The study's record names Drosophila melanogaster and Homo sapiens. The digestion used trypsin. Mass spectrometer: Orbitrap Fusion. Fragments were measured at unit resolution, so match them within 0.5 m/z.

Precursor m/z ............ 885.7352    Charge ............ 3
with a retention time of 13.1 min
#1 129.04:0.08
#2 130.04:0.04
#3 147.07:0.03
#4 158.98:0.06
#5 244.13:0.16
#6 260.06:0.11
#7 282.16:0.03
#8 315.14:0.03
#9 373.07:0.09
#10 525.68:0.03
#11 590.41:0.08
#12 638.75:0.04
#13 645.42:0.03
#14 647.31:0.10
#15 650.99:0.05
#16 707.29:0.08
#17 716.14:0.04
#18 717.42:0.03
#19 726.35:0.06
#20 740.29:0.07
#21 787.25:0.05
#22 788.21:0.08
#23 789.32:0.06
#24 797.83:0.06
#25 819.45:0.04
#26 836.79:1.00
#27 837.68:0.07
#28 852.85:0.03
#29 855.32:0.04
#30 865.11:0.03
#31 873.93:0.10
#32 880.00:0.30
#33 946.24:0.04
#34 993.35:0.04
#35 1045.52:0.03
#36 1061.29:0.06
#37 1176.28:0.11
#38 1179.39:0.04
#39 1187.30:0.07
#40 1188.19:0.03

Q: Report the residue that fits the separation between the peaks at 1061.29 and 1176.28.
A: The gap is 114.99, which matches aspartate (D), residue mass 115.03.

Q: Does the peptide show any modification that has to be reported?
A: None to report.

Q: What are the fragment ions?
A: 129.04 (y1-H2O); 147.07 (y1); 158.98 (Imm-W); 244.13 (y2); 315.14 (y3); 525.68 (b10²⁺); 590.41 (b11²⁺); 647.31 (b12²⁺); 716.14 (y7); 740.29 (b13²⁺); 797.83 (b14²⁺); 836.79 (b23³⁺); 855.32 (b15²⁺); 946.24 (y9); 993.35 (b9); 1061.29 (y10); 1176.28 (y11); 1179.39 (b11)

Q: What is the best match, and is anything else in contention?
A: KPVRPVNSDGENWDDDDAENSAPK [99%]

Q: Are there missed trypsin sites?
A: No missed cleavages.

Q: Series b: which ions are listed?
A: b9, b10, b11, b12, b13, b14, b15 and b23.

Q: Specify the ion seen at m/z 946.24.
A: That's y9 at m/z 946.24, in other words the last 9 residues (DDAENSAPK), charge 1+.

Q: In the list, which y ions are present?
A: y1, y2, y3, y7, y9, y10 and y11.